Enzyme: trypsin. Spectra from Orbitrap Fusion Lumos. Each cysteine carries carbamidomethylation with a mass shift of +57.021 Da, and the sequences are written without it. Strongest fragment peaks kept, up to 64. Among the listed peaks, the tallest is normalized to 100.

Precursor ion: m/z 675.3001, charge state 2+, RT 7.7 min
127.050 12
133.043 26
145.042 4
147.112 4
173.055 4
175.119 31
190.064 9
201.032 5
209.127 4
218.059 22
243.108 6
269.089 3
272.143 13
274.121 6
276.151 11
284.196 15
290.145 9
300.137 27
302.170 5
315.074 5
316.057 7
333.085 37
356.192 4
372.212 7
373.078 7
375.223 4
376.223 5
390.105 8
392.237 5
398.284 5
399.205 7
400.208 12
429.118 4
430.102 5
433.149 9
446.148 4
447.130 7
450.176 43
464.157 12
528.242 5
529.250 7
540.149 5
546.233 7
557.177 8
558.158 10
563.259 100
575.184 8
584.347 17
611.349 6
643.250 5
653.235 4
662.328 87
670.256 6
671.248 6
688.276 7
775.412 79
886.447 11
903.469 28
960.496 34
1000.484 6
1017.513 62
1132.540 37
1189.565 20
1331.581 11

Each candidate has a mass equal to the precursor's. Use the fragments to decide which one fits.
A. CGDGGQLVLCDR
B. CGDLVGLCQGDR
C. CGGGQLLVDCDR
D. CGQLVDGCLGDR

Candidate A.

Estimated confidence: 99%
Fragment assignments: a1 at 133.043; internal-GD at 173.055; y1 at 175.119; a2 at 190.064; b2 at 218.059; internal-GGQ at 243.108; internal-LC at 274.121; y2 at 290.145; b3-H2O at 315.074; b3 at 333.085; internal-GGQL at 356.192; b4 at 390.105; b5-H2O at 429.118; y3-NH3 at 433.149; b5 at 447.130; y3 at 450.176; y4-NH3 at 546.233; b6-H2O at 557.177; b6-NH3 at 558.158; y4 at 563.259; b6 at 575.184; y5 at 662.328; b7-H2O at 670.256; b7-NH3 at 671.248; b7 at 688.276; y6 at 775.412; y7-NH3 at 886.447; y7 at 903.469; y8 at 960.496; y9-NH3 at 1000.484; y9 at 1017.513; y10 at 1132.540; y11 at 1189.565